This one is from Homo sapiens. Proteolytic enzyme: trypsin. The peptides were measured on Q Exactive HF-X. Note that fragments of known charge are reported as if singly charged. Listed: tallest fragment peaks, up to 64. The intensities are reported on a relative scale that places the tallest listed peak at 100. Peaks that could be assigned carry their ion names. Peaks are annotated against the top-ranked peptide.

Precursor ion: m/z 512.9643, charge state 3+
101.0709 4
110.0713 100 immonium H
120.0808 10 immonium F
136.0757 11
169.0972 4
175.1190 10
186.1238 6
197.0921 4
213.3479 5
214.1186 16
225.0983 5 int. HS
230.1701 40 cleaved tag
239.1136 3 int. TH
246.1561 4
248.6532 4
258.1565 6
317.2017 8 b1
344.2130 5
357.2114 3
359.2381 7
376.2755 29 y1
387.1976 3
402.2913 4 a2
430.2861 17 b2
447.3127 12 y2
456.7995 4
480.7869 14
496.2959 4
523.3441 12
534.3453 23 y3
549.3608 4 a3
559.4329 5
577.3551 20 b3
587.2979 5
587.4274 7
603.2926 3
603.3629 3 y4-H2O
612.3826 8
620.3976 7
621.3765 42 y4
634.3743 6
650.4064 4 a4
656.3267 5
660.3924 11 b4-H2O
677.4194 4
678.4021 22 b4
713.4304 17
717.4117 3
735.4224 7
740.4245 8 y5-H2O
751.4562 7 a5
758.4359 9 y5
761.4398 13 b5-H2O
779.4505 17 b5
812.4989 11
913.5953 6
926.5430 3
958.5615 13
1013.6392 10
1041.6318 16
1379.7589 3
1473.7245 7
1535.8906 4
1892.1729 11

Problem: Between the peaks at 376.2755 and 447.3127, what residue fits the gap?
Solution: Gap 71.0372: alanine (A), residue mass 71.0371.

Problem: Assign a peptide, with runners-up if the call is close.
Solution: (tmt)-SLFTTHSSAK(tmt)
Probability: 99%

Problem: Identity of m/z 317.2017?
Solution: m/z 317.2017 represents b1, namely the first residue (S), charge 1+.

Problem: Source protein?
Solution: Replication termination factor 2 (RTF2, Q9BY42), residues 280 to 289.